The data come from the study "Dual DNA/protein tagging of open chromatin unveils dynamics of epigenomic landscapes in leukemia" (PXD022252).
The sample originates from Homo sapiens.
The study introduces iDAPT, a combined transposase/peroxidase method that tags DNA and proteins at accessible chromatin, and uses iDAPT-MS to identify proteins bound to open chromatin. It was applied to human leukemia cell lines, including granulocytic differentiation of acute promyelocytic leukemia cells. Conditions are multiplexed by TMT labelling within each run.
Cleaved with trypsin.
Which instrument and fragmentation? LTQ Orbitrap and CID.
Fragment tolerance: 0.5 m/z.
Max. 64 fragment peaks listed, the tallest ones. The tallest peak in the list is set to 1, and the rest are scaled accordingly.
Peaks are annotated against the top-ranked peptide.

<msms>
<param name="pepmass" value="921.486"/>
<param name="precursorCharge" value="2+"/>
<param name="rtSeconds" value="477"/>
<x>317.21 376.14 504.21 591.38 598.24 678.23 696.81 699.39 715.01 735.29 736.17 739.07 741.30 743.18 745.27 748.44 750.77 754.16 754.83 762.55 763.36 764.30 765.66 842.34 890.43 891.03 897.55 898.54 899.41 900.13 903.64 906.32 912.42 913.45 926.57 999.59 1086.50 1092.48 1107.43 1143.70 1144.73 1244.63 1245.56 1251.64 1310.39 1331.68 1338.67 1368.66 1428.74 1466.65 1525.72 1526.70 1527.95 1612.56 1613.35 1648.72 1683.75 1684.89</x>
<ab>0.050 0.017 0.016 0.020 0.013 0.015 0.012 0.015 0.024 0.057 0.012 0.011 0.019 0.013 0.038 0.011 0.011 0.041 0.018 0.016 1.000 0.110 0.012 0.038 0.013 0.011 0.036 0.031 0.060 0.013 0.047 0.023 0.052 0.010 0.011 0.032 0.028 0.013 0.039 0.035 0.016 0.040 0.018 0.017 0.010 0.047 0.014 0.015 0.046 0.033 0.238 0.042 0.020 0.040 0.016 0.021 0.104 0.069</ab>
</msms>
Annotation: 591.38 -> y3 +SQK(+229.16), 735.29 -> y5 +GS, 999.59 -> y7 +TY, 1086.50 -> y8 +S, 1143.70 -> y9 +G, 1244.63 -> y10 +T, 1331.68 -> y11 +S, 1428.74 -> y12 +P, 715.01 -> y12^2+, 1525.72 -> y13 +P, 763.36 -> y13^2+, 317.21 -> b1 +(+229.16)-S, 1107.43 -> b9, 1251.64 -> b11 +GS, 1338.67 -> b12 +S, 1466.65 -> b13 +Q, 912.42 -> p-H2O^2+, 736.17 -> y5 isotope, 1144.73 -> y9 isotope, 1245.56 -> y10 isotope, 1526.70 -> y13 isotope
Suggested sequence: (+229.16)-SPPSTGSTYGSSQK(+229.16) - 99%
PTMs: a TMT 6/10/11-plex tag on the N-terminus and a TMT 6/10/11-plex tag on K14; Calculated monoisotopic mass: 1840.9573 Da; Matched intensity: 65%; Cleavages seen: 11 of 13; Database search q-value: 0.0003; Source protein: Thyroid hormone receptor-associated protein 3 (THRAP3, Q9Y2W1); Position in protein: 320-333; Protein's organism: Homo sapiens; Residues whose order the peaks leave open: T8-Y9, G10-S11